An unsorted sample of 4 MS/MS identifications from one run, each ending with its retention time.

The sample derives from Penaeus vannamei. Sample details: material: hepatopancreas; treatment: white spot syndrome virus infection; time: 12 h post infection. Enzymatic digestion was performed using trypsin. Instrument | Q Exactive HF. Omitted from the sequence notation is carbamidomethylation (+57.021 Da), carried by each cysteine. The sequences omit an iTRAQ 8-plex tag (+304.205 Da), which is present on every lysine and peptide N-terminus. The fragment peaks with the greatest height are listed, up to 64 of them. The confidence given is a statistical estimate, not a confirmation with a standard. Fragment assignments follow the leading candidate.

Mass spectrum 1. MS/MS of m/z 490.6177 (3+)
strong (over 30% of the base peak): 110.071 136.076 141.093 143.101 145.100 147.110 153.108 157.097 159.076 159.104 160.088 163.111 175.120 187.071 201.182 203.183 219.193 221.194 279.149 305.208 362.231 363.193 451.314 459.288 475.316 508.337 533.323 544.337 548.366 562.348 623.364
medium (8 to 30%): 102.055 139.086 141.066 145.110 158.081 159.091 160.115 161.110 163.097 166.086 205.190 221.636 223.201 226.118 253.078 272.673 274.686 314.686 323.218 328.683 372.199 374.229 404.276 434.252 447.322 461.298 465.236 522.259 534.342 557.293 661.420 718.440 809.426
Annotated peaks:
y1: 451.31
y2: 508.34
y3: 623.36
y5: 809.43
b1: 362.23
b2: 475.32
b3: 562.35
b4: 661.42
b5: 718.44
b3-H2O: 544.34
a2: 447.32
imm. E: 102.06
whole tag: 305.21
Sequences that fit:
* GLSVGEDGK (confidence 99%)
Eluted at 26.7 min

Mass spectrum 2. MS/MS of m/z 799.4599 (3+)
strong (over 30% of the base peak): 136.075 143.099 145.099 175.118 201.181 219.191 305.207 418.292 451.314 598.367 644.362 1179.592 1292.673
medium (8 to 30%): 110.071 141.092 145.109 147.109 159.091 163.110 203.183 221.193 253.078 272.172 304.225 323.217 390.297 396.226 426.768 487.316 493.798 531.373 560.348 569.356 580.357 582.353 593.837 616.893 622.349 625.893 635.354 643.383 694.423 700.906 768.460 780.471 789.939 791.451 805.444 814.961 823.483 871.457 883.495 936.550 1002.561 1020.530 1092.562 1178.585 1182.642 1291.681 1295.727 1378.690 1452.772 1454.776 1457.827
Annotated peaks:
y1: 451.31
y2: 582.35
y4: 768.46
y5: 883.50
b6 2+: 493.80
b8 2+: 593.84
b9 2+: 644.36
b10 2+: 700.91
b12 2+: 814.96
b2-H2O: 487.32
b9-H2O 2+: 635.35
Sequences that fit:
* SLRPLDEATIIDSVMK (confidence 99%)
Eluted at 51.2 min

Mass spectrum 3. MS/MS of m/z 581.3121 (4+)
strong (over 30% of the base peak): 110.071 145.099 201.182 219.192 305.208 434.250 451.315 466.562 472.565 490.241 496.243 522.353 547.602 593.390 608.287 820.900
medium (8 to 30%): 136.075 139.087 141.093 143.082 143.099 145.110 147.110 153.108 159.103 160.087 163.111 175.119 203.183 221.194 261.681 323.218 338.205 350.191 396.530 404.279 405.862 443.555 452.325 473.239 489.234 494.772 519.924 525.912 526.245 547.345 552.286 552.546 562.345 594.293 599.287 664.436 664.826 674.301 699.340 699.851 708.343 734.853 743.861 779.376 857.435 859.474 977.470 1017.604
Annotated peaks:
y1: 451.32
y2: 522.35
y2 2+: 261.68
y3: 593.39
y4: 664.44
b1: 434.25
b4 2+: 350.19
b6: 977.47
b6 2+: 489.23
b8 2+: 608.29
b8 3+: 405.86
b9 2+: 664.83
b9 3+: 443.56
b10 2+: 708.34
b10 3+: 472.57
b11 2+: 743.86
b11 3+: 496.24
b12 2+: 779.38
b12 3+: 519.92
b8-H2O 2+: 599.29
b10-H2O 2+: 699.34
b11-H2O 2+: 734.85
b13-H2O 2+: 820.90
internal AA: 143.08
imm. H: 110.07
imm. Y: 136.08
Sequences that fit:
* EAGHYDTHLSAATAAAK (confidence 99%)
Eluted at 25.6 min

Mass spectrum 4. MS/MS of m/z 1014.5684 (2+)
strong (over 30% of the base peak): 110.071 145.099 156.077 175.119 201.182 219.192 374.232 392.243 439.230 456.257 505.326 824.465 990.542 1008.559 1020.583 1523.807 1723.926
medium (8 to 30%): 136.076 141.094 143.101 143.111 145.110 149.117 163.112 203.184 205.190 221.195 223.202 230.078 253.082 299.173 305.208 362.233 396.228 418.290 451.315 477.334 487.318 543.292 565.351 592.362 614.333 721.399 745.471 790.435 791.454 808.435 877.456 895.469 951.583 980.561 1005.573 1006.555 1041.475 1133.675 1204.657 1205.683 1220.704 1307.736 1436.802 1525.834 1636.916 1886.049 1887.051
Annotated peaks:
y1: 175.12
y4: 456.26
y5: 543.29
y6: 614.33
y8: 824.47
y10: 1020.58
y11: 1133.68
y12: 1220.70
y13: 1307.74
y14: 1436.80
y15: 1523.81
y16: 1636.92
b1: 392.24
b2: 505.33
b3: 592.36
b4: 721.40
b5: 808.44
b6: 895.47
b7: 1008.56
b9: 1204.66
y4-NH3: 439.23
b2-H2O: 487.32
b5-H2O: 790.44
b6-H2O: 877.46
b7-H2O: 990.54
a2: 477.33
a7: 980.56
precursor-H2O 2+: 1005.57
Sequences that fit:
* SISESSLPVPLASPPSR (confidence 99%)
Eluted at 43.4 min